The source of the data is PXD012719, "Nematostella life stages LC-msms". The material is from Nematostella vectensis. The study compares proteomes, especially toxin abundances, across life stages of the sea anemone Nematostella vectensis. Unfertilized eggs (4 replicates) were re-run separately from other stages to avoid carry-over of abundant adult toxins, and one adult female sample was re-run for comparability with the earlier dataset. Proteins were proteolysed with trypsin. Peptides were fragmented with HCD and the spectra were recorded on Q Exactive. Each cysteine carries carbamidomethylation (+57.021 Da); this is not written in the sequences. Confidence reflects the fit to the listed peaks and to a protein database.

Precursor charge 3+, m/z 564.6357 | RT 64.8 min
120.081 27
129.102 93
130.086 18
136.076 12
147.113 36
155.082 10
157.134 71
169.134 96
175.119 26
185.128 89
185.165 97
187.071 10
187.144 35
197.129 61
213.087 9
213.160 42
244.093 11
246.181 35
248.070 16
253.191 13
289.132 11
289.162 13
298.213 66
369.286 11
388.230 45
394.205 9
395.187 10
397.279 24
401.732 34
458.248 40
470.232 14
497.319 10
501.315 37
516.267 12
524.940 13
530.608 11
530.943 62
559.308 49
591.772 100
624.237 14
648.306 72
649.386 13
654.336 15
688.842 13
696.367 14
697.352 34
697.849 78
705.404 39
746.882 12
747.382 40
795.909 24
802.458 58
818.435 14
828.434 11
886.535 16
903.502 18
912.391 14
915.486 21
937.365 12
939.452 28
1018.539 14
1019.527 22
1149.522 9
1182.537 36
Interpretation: ALIVIGGEGGEHPSEVK (0.99)
Modified residues: none
Molecular formula: C74H122N20O25
Explained intensity: 39%
Backbone bonds with an ion: 9 of 16
Organism: Nematostella vectensis
Fragment matches: 147.113: y1, 246.181: y2, 559.308: y5, 696.367: y6, 939.452: y9, 470.232: y9(2+), 1182.537: y12, 591.772: y12(2+), 697.849: y14(2+), 185.128: b2, 298.213: b3, 397.279: b4, 129.102: y1-18, 130.086: y1-17, 688.842: y14-18(2+), 157.134: a2, 369.286: a4, 244.093: internal GGE
Probable co-eluting peptide: VPVSCKDTPGFIVNR, 3+, precursor 563.63. Ions: 175.119: y1, 197.129: b2, 289.162: y2, 388.230: y3, 501.315: y4, 705.404: y6, 802.458: y7, 903.502: y8